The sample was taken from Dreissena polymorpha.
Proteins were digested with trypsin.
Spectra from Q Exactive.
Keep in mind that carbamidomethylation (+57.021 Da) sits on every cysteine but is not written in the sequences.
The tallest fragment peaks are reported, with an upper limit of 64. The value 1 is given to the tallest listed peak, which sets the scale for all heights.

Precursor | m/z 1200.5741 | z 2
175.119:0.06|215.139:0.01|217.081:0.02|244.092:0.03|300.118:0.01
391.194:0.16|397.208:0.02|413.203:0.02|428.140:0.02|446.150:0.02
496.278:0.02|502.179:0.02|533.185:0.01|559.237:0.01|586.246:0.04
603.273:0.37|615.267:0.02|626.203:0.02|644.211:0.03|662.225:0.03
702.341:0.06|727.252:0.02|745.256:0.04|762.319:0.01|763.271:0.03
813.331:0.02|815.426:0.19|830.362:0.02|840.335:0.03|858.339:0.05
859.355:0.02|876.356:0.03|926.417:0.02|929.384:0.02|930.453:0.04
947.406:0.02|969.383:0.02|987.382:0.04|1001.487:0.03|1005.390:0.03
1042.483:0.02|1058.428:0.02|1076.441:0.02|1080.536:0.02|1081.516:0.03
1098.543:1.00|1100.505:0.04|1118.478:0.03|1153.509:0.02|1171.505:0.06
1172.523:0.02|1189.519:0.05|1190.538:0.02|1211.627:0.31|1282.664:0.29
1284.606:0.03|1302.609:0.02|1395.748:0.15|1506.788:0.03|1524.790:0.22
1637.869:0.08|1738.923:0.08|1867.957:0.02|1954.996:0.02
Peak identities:
  175.119 y1+
  215.139 int. TI
  217.081 int. ES
  244.092 b3+
  300.118 int. PDS
  391.194 y3+
  397.208 int. LPAD
  428.140 b5-H2O+
  446.150 b5+
  496.278 int. PADLV
  533.185 b6+
  586.246 y5-NH3+
  603.273 y5+
  644.211 b7-H2O+
  662.225 b7+
  702.341 y6+
  745.256 b8-H2O+
  763.271 b8+
  815.426 y7+
  858.339 b9-H2O+
  876.356 b9+
  930.453 y8+
  987.382 b10-H2O+
  1001.487 y9+
  1005.390 b10+
  1080.536 y10-H2O+
  1081.516 y10-NH3+
  1098.543 y10+
  1118.478 b11+
  1171.505 b12-H2O+
  1189.519 b12+
  1211.627 y11+
  1282.664 y12+
  1284.606 b13-H2O+
  1302.609 b13+
  1395.748 y13+
  1506.788 y14-H2O+
  1524.790 y14+
  1637.869 y15+
  1738.923 y16+
  1867.957 y17+
  1954.996 y18+
Leading candidate: GGESDSETIELALPADLVPDSER (prob. 0.99)
PTMs: none
Chemical formula: C100H162N26O42
Precursor mass error: -0.1 ppm
Protein's organism: Dreissena polymorpha
Precursor neutral mass: 2399.134 Da
Stretches of unproven order: G1-E3, S4-D5, P19-D20, S21-E22